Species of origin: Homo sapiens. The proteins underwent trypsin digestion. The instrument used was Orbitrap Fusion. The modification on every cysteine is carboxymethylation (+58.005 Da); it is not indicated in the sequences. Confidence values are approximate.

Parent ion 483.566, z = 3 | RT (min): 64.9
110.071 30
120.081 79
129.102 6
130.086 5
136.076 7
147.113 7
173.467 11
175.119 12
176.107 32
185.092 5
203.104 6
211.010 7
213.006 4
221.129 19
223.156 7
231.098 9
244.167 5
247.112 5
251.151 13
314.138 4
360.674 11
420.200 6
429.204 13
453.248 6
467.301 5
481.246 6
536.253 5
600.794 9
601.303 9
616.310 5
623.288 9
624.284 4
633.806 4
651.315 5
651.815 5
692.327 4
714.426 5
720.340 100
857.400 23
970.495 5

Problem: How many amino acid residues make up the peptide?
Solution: It has 12 residues.

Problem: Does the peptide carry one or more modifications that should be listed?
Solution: No.

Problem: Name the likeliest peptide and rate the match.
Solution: FTTEIHPSCVTR
Confidence: confident, 99%
Close rivals: n/a

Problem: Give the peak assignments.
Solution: 720.340 (y_6) | 120.081 (imm F) | 110.071 (imm H) | 857.400 (y_7) | 221.129 (a_2) | 429.204 (y_7^2) | 251.151 (internal IH) | 175.119 (y_1) | 360.674 (y_6^2) | 600.794 (y_10^2) | 231.098 (internal TE) | 623.288 (y_5) | 223.156 (internal IH-CO) | 481.246 (internal TEIH) | 203.104 (internal TT) | 420.200 (y_7-H2O^2) | 970.495 (y_8) | 536.253 (y_4) | 651.815 (y_11^2 M+1) | 185.092 (internal PS) | 651.315 (y_11^2)

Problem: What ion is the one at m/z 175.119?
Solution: The signal at m/z 175.119 corresponds to y_1, namely the last residue (R), charge 1+.